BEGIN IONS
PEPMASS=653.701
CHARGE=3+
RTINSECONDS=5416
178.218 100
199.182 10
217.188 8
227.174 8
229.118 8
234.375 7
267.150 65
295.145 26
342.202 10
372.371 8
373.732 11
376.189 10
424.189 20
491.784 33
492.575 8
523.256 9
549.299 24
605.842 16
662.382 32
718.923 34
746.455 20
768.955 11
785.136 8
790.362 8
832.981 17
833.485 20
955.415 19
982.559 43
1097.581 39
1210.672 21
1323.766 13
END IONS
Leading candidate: FFEVILIDPFHK(gg)AIR
Reliability: 0.99
Close rivals: n/a
Modified residues: a diglycine remnant of ubiquitin on K12 | Elemental formula: C95H143N23O22 | Theoretical neutral mass: 1958.0778 Da | Matched intensity: 69% | Backbone bonds with an ion: 7 of 14 | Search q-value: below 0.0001 | Source protein: Large ribosomal subunit protein eL15 (RPL15, P61313) | Protein's organism: Homo sapiens | Neutral mass: 1958.081 Da | Residues the ladder does not order: P9-R15
Fragment ions:
a2: 267.15
y7: 982.56
y8: 1097.58
y11 2+: 718.92
y7 2+: 491.78
y10 2+: 662.38
b2: 295.15
y8 2+: 549.30
y9: 1210.67
y13 2+ M+1: 833.49
b3: 424.19
y13 2+: 832.98
y9 2+: 605.84
y10: 1323.77
internal EVI: 342.20
internal FEV: 376.19
internal IL-CO: 199.18
b4: 523.26
internal EV: 229.12
internal IL: 227.17

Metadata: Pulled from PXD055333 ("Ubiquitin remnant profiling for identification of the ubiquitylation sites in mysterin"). Sample species: Homo sapiens. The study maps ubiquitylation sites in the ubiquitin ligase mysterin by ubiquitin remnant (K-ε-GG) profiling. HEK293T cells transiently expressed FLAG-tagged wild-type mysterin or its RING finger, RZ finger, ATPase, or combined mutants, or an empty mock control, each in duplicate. Experimental condition: strain: HEK293T; material: cells; extract: K-ε-GG ubiquitin remnant peptide enrichment. Protease used: trypsin. The instrument in this experiment was Orbitrap Fusion Lumos; ions were fragmented by HCD.